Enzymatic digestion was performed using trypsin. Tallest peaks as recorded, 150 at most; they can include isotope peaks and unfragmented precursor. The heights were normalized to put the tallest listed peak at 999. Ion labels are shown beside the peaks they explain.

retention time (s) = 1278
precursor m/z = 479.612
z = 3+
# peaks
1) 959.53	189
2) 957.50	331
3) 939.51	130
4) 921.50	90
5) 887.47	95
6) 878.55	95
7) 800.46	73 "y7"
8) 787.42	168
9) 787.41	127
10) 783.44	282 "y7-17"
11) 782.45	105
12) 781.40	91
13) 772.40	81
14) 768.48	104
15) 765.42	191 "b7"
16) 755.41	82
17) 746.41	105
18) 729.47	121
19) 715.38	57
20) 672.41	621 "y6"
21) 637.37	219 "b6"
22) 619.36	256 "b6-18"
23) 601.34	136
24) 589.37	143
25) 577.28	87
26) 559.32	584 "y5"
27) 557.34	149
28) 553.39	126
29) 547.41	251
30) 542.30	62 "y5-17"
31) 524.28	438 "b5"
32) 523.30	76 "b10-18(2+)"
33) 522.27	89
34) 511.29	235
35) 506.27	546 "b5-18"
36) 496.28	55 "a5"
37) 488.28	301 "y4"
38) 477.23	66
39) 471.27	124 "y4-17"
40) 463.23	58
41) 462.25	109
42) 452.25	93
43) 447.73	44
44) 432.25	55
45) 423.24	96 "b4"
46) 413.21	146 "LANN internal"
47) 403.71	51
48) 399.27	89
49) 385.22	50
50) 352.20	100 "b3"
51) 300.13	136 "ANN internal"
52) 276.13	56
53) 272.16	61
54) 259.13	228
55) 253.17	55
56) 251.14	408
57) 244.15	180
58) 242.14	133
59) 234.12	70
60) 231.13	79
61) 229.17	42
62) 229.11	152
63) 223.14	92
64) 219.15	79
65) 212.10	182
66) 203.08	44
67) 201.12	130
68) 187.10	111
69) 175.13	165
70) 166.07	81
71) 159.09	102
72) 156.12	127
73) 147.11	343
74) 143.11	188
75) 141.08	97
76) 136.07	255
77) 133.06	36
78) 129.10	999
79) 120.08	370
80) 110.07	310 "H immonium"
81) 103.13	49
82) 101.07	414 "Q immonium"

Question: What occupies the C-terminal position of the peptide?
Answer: Lysine, K.

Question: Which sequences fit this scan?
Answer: LHTATLQLANNIK (99%)

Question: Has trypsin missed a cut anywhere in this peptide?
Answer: Count: 0.

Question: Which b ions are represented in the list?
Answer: b3, b4, b5, b6 and b7.

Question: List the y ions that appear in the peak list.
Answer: y4, y5, y6 and y7.

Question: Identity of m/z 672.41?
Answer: The signal at m/z 672.41 corresponds to y6, namely the last 6 residues (LANNIK), charge 1+.